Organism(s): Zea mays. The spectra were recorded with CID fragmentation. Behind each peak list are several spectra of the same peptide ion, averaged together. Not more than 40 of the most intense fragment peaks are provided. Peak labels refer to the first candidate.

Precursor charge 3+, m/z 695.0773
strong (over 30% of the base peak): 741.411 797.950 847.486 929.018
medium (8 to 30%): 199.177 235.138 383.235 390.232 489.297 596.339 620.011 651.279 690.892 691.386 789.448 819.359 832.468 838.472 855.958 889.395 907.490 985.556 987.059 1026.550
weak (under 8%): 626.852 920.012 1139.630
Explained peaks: 383.24 y3 +HVK; 596.34 y5 +NV; 832.47 y7 +HV; 1026.55 y9 +GH; 1139.63 y10 +I; 626.85 y11++ +L; 690.89 y12++ +Q; 741.41 y13++ +T; 797.95 y14++ +L; 847.49 y15++ +V; 929.02 y16++ +Y; 985.56 y17++ +I; 390.23 b3 +LIY; 489.30 b4 +V; 789.45 y14-NH3++; 838.47 y15-H2O++; 920.01 y16-H2O++; 199.18 a2; 691.39 y12++ isotope
Sequence: LIYVLTQLIGHHVNVHVK
Assignment confidence: 99%
Alternatives: n/a
Elemental formula: C98H159N27O23; Order not fixed by the main ion series: G10-H11, H12-V13, N14-V15, H16-K18